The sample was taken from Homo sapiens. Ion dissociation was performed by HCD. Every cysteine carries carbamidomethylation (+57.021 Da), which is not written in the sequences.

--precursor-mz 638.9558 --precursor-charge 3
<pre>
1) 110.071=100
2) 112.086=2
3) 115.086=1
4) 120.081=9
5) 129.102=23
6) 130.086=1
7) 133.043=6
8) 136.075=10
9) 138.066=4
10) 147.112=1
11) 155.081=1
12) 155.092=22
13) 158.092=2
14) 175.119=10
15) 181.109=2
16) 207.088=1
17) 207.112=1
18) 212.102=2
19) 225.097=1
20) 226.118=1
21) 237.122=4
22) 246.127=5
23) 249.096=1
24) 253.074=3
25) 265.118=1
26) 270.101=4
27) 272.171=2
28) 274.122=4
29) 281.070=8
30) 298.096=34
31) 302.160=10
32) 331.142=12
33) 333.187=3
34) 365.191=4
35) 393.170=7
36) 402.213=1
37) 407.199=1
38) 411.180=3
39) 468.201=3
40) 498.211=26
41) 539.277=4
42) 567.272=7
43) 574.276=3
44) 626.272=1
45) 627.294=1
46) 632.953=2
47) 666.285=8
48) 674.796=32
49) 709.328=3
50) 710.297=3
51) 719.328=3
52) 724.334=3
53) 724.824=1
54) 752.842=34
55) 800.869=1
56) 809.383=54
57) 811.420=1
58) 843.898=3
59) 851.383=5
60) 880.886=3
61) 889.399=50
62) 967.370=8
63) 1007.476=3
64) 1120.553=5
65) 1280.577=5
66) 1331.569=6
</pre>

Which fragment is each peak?
y1 175.119
y3 498.211
y5 710.297
y7 967.370
y10++ 626.272
y11++ 674.796
y12++ 724.334
y13++ 752.842
y14++ 809.383
y15++ 889.399
b2 298.096
b3 411.180
b4 468.201
b5 567.272
b13++ 709.328
y1-NH3 158.092
y11-NH3 1331.569
y11-NH3++ 666.285
y14-NH3++ 800.869
y15-NH3++ 880.886
b3-H2O 393.170
a2 270.101
a5 539.277
precursor-H2O+++ 632.953
int. PG 155.081
int. PGA 226.118
int. CL-CO 246.127
int. CL 274.122
int. CLG 331.142
immonium H 110.071
immonium R-NH3 112.086
immonium C(cam) 133.043
immonium Y 136.075

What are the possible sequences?
HCLGVPGARPCPDYCR 99%

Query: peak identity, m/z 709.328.
At m/z 709.328: b13++, corresponding to the first 13 residues (HCLGVPGARPCPD), charge 2+.

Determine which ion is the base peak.
m/z 110.071: immonium H, the immonium ion of histidine.

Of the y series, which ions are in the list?
y1, y3, y5, y7, y10, y11, y12, y13, y14 and y15.

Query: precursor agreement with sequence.
Error +0.4 ppm vs. calculated m/z 638.9555.